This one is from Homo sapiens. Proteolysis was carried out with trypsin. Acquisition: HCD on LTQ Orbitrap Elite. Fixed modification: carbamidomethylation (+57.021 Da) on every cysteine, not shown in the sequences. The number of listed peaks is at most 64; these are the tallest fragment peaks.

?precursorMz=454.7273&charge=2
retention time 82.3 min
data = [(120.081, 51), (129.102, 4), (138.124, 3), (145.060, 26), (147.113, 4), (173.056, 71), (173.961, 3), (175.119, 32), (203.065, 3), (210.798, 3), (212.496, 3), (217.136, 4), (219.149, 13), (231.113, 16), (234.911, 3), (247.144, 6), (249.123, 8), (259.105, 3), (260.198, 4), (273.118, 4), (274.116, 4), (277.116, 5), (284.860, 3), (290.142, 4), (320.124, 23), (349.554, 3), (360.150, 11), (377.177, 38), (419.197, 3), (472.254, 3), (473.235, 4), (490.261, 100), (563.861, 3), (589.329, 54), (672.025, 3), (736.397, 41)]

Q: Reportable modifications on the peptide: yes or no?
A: Yes, list carbamylation on the N-terminus.

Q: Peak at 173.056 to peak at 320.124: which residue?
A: Peak-to-peak difference 147.068; matches phenylalanine (F), residue mass 147.068.

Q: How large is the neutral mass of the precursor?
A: Result 907.440 Da; calc: (m/z − 1.00728) × 2.

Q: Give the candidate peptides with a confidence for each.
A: [Carbamyl]-EFVISDR, strong, 90%

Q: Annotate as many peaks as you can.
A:
120.081 imm(F)
145.060 a1
173.056 b1
175.119 y1
203.065 SD internal
219.149 FV-CO internal
247.144 FV internal
273.118 y2-NH3
290.142 y2
320.124 b2
360.150 y3-NH3
377.177 y3
472.254 y4-H2O
473.235 y4-NH3
490.261 y4
589.329 y5
736.397 y6

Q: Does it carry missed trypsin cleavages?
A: No missed cleavages.